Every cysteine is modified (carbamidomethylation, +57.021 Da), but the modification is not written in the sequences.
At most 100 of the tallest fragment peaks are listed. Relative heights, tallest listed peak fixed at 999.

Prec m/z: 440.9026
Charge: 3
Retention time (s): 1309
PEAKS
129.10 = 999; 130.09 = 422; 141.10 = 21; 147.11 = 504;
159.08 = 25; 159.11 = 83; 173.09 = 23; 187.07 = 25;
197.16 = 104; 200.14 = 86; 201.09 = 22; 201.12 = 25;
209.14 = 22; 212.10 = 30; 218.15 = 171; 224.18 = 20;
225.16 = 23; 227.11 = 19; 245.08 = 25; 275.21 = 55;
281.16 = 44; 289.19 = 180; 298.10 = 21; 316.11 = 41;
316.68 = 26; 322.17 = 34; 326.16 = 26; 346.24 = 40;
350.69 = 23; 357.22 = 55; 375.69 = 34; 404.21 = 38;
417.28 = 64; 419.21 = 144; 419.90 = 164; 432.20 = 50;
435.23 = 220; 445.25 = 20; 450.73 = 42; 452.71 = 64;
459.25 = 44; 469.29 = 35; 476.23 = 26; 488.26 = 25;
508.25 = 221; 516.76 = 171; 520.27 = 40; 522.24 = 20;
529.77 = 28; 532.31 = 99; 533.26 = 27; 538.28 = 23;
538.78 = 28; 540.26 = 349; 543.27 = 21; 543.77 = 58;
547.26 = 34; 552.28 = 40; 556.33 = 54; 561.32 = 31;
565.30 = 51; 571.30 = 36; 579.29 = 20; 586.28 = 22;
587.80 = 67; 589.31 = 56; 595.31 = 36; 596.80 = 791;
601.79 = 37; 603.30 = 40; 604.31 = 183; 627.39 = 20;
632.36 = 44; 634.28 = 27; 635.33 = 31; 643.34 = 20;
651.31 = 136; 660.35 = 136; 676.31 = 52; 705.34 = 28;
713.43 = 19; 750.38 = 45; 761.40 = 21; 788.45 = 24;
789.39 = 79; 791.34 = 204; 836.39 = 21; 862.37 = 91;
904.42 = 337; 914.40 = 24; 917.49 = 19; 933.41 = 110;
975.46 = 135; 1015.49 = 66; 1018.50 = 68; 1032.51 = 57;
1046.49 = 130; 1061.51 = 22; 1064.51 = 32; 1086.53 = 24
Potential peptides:
1. KLSRMTAEDAAK - confident
PTMs: none
Monoisotopic mass: 1319.6867 Da
Matched intensity: 60%
Backbone bonds with an ion: 9 of 11
Stretches of unproven order: S3-R4, T6-A7
Assigned peaks: 129.10 is y1-H2O | 130.09 is y1-NH3 | 147.11 is y1 | 159.08 is int DA-CO | 173.09 is int TA | 187.07 is int DA | 200.14 is y2-H2O | 201.09 is int AE | 201.12 is y2-NH3 | 218.15 is y2 | 224.18 is b2-H2O | 225.16 is b2-NH3 | 245.08 is int ED | 289.19 is y3 | 298.10 is int AED-H2O | 316.11 is int AED | 350.69 is b6-NH3^2 | 357.22 is int LSR | 404.21 is y4 | 435.23 is parent-NH3^3 | 450.73 is b8-NH3^2 | 459.25 is b8^2 | 476.23 is int SRMT | 488.26 is int LSRM | 508.25 is b9-NH3^2 | 516.76 is b9^2 | 533.26 is y5 | 540.26 is y10^2 | 543.27 is b10-H2O^2 | 543.77 is b10-NH3^2 | 552.28 is b10^2 | 579.29 is b11-NH3^2 | 586.28 is y6-H2O | 587.80 is b11^2 | 596.80 is y11^2 | 705.34 is y7 | 788.45 is b7 | 836.39 is y8 | 917.49 is b8 | 975.46 is y9-NH3 | 1015.49 is b9-NH3 | 1032.51 is b9 | 1061.51 is y10-H2O | 1086.53 is b10-NH3

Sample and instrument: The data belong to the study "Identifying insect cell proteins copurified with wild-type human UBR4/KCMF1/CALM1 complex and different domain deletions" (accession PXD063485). The sample was sourced from Trichoplusia ni. Digested with trypsin. Acquisition details: instrument Orbitrap Exploris 480, fragmentation HCD.